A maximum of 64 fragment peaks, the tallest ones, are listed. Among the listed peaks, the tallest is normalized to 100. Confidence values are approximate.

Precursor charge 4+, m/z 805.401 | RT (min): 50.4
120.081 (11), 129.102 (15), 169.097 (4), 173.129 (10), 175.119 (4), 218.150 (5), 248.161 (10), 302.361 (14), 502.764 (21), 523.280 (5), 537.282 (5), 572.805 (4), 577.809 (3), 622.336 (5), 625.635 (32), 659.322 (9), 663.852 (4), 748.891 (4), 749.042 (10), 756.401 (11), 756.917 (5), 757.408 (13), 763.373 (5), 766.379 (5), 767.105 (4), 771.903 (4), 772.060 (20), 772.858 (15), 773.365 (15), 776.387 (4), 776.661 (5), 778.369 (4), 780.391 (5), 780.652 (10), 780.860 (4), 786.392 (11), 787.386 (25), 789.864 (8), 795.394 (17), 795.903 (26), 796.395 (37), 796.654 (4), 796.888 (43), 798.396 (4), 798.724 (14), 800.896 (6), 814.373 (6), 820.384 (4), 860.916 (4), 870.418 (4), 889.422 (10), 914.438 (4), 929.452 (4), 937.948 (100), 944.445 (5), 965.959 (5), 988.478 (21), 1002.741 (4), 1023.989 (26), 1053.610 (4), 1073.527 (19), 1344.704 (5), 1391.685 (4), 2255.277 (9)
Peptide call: (+42.01)-DKDGSKVTTVVATPGQGPDRPQEVSYTDTK (prob. 90%)
Calculated mass: 3217.5739 Da; Matched intensity: 47%; Bonds covered: 9 of 29; From protein: Glycogen synthase kinase-3 beta (GSK3B, P49841); Position in protein: 31-60; Organism: Homo sapiens; Order not fixed by the main ion series: D1-T9, G17-D28, T29-K30
Fragment assignments: 248.161 y2, 796.888 y14^2, 860.916 y15^2, 889.422 y16^2, 937.948 y17^2, 625.635 y17^3, 988.478 y18^2, 659.322 y18^3, 1023.989 y19^2, 749.042 y21^3, 1073.527 b10, 537.282 b10^2, 622.336 b12^2, 1344.704 b13, 129.102 y1-H2O, 795.394 y7-H2O, 929.452 y17-NH3^2, 577.809 b11-H2O^2, 663.852 b13-H2O^2, 800.896 p-H2O^4

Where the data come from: Organism(s): Homo sapiens. Digestion: trypsin. The data were collected using HCD fragmentation.